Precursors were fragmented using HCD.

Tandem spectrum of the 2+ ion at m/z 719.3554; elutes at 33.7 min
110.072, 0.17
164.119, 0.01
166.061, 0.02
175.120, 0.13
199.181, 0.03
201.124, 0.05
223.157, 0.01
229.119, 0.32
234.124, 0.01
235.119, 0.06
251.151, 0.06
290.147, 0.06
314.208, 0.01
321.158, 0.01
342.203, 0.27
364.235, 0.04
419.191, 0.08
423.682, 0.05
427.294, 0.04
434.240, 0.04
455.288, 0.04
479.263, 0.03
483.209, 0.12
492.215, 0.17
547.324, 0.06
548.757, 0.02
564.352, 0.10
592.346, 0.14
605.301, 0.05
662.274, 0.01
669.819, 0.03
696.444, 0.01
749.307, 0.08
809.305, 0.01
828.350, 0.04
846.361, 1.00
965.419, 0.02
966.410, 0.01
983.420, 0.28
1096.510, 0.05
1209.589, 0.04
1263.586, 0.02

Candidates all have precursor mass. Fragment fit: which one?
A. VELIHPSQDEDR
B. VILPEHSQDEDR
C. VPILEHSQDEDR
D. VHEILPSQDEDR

Which one? A, VELIHPSQDEDR. Ion types: b and y; matched: 19 for A, 7 for B, 7 for C and 11 for D.

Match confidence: almost certain
Peak assignments: 175.120 [y1 +R], 290.147 [y2 +D], 419.191 [y3 +E], 662.274 [y5 +QD], 749.307 [y6 +S], 846.361 [y7 +P], 423.682 [y7 2+], 983.420 [y8 +H], 492.215 [y8 2+], 1096.510 [y9 +I], 548.757 [y9 2+], 1209.589 [y10 +L], 605.301 [y10 2+], 669.819 [y11 2+ +E], 229.119 [b2 +VE], 342.203 [b3 +L], 455.288 [b4 +I], 592.346 [b5 +H], 1263.586 [b11], 828.350 [y7-H2O], 965.419 [y8-H2O], 483.209 [y8-H2O 2+], 201.124 [a2], 314.208 [a3], 427.294 [a4], 564.352 [a5], 223.157 [internal IH-CO], 235.119 [internal HP], 251.151 [internal IH], 364.235 [internal LIH], 110.072 [imm H]